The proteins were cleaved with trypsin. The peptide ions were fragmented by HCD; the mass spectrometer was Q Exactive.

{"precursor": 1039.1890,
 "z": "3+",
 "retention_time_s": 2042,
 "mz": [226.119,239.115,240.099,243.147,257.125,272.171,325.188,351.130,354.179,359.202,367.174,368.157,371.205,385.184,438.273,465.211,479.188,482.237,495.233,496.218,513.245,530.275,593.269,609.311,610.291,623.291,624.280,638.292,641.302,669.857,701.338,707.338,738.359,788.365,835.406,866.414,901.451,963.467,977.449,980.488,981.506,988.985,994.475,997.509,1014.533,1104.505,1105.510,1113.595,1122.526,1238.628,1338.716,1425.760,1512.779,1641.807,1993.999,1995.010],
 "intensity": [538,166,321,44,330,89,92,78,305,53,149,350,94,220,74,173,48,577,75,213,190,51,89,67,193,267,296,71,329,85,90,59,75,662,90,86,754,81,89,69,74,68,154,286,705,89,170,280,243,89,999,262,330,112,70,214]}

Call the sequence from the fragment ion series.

With m/z 1039.1890 and charge 3+, the precursor has a neutral mass of 3114.545 Da.

Series: y; read from: C-terminus; start: water plus a proton (19.018):
y2 272.171: +253.153 = tentatively P + R, order unknown
y3 359.202: +87.031 = S
y? 701.338: +342.136 = a gap, left open
y? 788.365: +87.027 = S
y? 901.451: +113.086 = L/I
y? 1014.533: +113.082 = L/I
y? 1113.595: +99.062 = V
y? 1338.716: +225.121 = tentatively P + Q, order unknown
y? 1425.760: +87.044 = S
y? 1512.779: +87.019 = S
y? 1993.999: +481.220 = a gap, left open
The gap from the last y ion to the whole peptide (MH+) is 1121.55, which corresponds to a gap, left open

b ions, from the N-terminus, starting at a proton (1.007):
b2 257.125: +256.118 = a gap consistent with Q + Q
b3 385.184: +128.059 = Q
b4 513.245: +128.061 = Q
b5 641.302: +128.057 = Q
b6 738.359: +97.057 = P
b7 866.414: +128.055 = Q
b8 994.475: +128.061 = Q
b9 1122.526: +128.051 = Q

From these steps alone: [256.118 Da]QQQPQQQ[481.220 Da]SS[225.121 Da]VLLS[342.136 Da]S[253.153 Da]. L = Leu or Ile.

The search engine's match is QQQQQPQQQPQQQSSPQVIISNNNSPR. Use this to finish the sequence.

256.118 = QQ (calculated 256.117)
481.220 = PQQQ (calculated 481.228)
225.121 = PQ (calculated 225.111)
342.136 = NNN (calculated 342.129)
253.153 = PR (calculated 253.154)
Peptide mass: 3114.519 Da (calculated).

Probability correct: 99%
Matched peaks:
- 272.171: y2+
- 359.202: y3+
- 701.338: y6+
- 788.365: y7+
- 901.451: y8+
- 1014.533: y9+
- 1113.595: y10+
- 1338.716: y12+
- 669.857: y12++
- 1425.760: y13+
- 1512.779: y14+
- 1993.999: y18+
- 997.509: y18++
- 257.125: b2+
- 385.184: b3+
- 513.245: b4+
- 641.302: b5+
- 738.359: b6+
- 866.414: b7+
- 994.475: b8+
- 1122.526: b9+
- 988.985: y18-NH3++
- 239.115: b2-H2O+
- 240.099: b2-NH3+
- 367.174: b3-H2O+
- 368.157: b3-NH3+
- 495.233: b4-H2O+
- 496.218: b4-NH3+
- 623.291: b5-H2O+
- 624.280: b5-NH3+
- 977.449: b8-NH3+
- 1104.505: b9-H2O+
- 1105.510: b9-NH3+
- 226.119: internal QP
- 325.188: internal PQV
- 354.179: internal QQP
- 438.273: internal PQVI
- 482.237: internal QQQP